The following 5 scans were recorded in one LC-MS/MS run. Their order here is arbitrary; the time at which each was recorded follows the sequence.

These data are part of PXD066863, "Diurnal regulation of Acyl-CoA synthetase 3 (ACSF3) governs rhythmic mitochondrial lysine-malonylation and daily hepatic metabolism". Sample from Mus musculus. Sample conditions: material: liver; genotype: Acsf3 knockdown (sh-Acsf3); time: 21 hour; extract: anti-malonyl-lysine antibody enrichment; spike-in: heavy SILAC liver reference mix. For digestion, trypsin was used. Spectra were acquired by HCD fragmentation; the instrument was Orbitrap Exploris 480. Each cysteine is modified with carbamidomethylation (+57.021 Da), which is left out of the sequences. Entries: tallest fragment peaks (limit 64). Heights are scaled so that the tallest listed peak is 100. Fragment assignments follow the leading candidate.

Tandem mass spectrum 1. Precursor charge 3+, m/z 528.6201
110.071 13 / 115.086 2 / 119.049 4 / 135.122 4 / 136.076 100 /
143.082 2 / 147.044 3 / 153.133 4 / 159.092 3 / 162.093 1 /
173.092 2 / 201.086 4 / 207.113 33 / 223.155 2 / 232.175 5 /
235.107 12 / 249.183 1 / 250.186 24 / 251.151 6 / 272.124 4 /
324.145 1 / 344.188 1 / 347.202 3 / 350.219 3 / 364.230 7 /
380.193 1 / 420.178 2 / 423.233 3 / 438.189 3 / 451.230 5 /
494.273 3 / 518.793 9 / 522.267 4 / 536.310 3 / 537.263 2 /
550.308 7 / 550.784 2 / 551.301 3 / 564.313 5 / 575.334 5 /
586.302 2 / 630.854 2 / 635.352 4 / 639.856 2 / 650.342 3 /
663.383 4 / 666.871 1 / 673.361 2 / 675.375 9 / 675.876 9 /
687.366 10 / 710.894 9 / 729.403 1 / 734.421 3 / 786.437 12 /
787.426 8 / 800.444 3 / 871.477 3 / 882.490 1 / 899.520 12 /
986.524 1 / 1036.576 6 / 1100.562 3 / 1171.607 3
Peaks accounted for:
153.133  y1+ +K[+6.0201]
250.186  y2+ +P
364.230  y3+ +N
550.308  y4+ +W
687.366  y5+ +H
344.188  y5++
786.437  y6+ +V
899.520  y7+ +L
1036.576  y8+ +H
518.793  y8++
575.334  y9++ +L
639.856  y10++ +E
675.375  y11++ +A
710.894  y12++ +A
235.107  b2+ +YA
135.122  y1-H2O+
232.175  y2-H2O+
347.202  y3-NH3+
882.490  y7-NH3+
630.854  y10-H2O++
207.113  a2+
115.086  internal AA-CO
143.082  internal AA
173.092  internal AE-CO
201.086  internal AE
223.155  internal LH-CO
251.151  internal LH
272.124  internal AAE
324.145  internal HW
350.219  internal HLV
380.193  internal ELH
438.189  internal HWN
451.230  internal AELH
110.071  H immonium
136.076  Y immonium
159.092  W immonium
675.876  y11++ iso1
First choice: YAAELHLVHWNPK[+6.0201]
Est. probability: 99%
Eluted at 48.1 min

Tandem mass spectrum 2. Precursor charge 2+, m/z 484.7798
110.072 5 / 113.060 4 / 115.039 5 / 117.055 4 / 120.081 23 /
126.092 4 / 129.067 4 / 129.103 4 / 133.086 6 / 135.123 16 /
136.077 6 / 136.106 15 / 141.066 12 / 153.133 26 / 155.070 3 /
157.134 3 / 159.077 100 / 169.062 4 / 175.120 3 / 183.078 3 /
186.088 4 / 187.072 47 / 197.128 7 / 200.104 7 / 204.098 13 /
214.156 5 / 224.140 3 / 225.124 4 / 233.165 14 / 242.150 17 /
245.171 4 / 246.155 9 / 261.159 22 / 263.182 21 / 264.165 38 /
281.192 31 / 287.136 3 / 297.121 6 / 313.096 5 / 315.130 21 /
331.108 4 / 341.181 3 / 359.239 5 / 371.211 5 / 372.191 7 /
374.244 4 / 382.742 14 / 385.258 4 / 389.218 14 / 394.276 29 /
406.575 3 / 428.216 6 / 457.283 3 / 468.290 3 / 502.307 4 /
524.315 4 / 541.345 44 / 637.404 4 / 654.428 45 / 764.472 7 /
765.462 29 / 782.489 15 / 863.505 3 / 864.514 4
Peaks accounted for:
153.133  y1+ +K[+6.0201]
281.192  y2+ +Q
394.276  y3+ +I
541.345  y4+ +F
654.428  y5+ +L
782.489  y6+ +Q
187.072  b2+ +DA
315.130  b3+ +Q
428.216  b4+ +L
135.123  y1-H2O+
136.106  y1-NH3+
263.182  y2-H2O+
264.165  y2-NH3+
524.315  y4-NH3+
637.404  y5-NH3+
765.462  y6-NH3+
169.062  b2-H2O+
297.121  b3-H2O+
159.077  a2+
287.136  a3+
200.104  internal AQ
214.156  internal QL-CO
233.165  internal LF-CO
242.150  internal QL
261.159  internal LF
374.244  internal LFI
389.218  internal QLF
502.307  internal QLFI
120.081  F immonium
First choice: DAQLFIQK[+6.0201]
Est. probability: 99%
Eluted at 40.1 min

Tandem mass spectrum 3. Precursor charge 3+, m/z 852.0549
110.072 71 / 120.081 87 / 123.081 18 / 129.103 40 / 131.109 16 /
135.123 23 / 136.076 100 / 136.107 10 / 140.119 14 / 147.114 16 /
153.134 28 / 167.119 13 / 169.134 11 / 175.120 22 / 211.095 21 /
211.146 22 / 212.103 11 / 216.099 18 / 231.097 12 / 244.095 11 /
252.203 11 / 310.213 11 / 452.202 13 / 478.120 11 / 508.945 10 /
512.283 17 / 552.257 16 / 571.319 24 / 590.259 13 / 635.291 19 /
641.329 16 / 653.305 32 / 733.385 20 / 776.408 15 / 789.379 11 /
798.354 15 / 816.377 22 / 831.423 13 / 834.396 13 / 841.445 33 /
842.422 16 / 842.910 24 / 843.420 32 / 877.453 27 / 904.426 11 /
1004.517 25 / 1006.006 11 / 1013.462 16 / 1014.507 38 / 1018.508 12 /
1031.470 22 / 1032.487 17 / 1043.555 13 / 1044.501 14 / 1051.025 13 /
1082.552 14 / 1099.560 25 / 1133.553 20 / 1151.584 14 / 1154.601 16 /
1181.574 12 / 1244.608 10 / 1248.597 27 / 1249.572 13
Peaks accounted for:
153.134  y1+ +K[+6.0201]
512.283  y4+ +EVM
641.329  y5+ +E
841.445  y7+ +SL
1004.517  y8+ +Y
1133.553  y9+ +E
1248.597  y10+ +D
552.257  b5+
653.305  b6+ +T
816.377  b7+ +Y
452.202  b8++ +S
1031.470  b9+ +Q
135.123  y1-H2O+
136.107  y1-NH3+
211.095  b4-NH3++
635.291  b6-H2O+
798.354  b7-H2O+
1013.462  b9-H2O+
216.099  internal NT
244.095  internal QD
110.072  H immonium
120.081  F immonium
136.076  Y immonium
First choice: HSVNNTYSQFQDEYSLEEVMK[+6.0201]
Est. probability: 98%
Eluted at 60.6 min

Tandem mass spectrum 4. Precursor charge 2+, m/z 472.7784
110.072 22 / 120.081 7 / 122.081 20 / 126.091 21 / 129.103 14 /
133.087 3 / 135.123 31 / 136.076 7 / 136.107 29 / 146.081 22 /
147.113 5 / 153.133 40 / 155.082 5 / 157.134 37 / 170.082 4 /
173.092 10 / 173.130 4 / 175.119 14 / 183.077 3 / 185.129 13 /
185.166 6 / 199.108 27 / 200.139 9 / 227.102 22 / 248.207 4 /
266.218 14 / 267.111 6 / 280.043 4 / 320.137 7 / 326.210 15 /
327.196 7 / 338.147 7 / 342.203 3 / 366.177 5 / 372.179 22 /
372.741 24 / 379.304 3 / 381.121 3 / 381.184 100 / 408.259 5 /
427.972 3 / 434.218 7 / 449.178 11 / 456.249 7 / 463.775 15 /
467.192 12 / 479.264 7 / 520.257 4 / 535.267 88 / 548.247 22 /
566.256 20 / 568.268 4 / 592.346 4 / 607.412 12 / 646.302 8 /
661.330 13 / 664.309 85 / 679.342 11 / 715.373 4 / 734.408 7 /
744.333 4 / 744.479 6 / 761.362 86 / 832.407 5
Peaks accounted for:
153.133  y1+ +K[+6.0201]
266.218  y2+ +L
379.304  y3+ +I
607.412  y5+ +EV
744.479  y6+ +H
372.741  y6++
408.259  y7++ +A
338.147  b3+ +EAH
467.192  b4+ +E
566.256  b5+ +V
679.342  b6+ +I
135.123  y1-H2O+
136.107  y1-NH3+
248.207  y2-H2O+
183.077  b2-H2O+
320.137  b3-H2O+
449.178  b4-H2O+
548.247  b5-H2O+
661.330  b6-H2O+
173.092  a2+
463.775  prec-H2O++
342.203  internal EVI
366.177  internal HEV
479.264  internal HEVI
110.072  H immonium
First choice: EAHEVILK[+6.0201]
Est. probability: 99%
Eluted at 21.7 min

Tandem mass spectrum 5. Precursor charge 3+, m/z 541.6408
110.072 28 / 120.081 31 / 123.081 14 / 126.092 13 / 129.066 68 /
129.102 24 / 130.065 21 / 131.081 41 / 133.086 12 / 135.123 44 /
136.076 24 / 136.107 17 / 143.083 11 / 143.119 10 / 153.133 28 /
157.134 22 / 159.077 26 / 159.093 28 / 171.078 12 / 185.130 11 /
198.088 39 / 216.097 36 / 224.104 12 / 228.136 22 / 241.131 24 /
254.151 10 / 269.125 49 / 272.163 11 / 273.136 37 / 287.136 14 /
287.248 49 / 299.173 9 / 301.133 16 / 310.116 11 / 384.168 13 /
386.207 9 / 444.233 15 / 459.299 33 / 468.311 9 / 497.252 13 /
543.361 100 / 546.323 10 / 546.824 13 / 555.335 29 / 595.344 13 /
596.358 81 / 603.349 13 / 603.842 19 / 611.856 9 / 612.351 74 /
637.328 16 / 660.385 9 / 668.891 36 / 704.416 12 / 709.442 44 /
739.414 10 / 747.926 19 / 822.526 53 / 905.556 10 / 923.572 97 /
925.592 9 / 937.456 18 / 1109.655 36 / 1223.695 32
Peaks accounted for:
153.133  y1+ +K[+6.0201]
287.248  y2+ +K[+6.0201]
459.299  y4+ +GD
596.358  y5+ +H
709.442  y6+ +I
822.526  y7+ +L
923.572  y8+ +T
1109.655  y9+ +W
555.335  y9++
1223.695  y10+ +N
612.351  y10++
668.891  y11++ +I
704.416  y12++ +A
747.926  y13++ +S
129.066  b2+ +GA
216.097  b3+ +S
287.136  b4+ +A
135.123  y1-H2O+
136.107  y1-NH3+
905.556  y8-H2O+
546.323  y9-H2O++
603.349  y10-H2O++
603.842  y10-NH3++
660.385  y11-NH3++
739.414  y13-NH3++
198.088  b3-H2O+
269.125  b4-H2O+
131.081  internal AS-CO
157.134  internal AI-CO
159.077  internal AS
185.130  internal AI
228.136  internal IN
254.151  internal SAI-H2O
272.163  internal SAI
273.136  internal NW-CO
299.173  internal AIN
301.133  internal NW
310.116  internal HGD
386.207  internal SAIN
444.233  internal HGDK[+6.0201]
110.072  H immonium
159.093  W immonium
546.824  y9-H2O++ iso1
First choice: GASAINWTLIHGDK[+6.0201]K[+6.0201]
Est. probability: 99%
Eluted at 44.8 min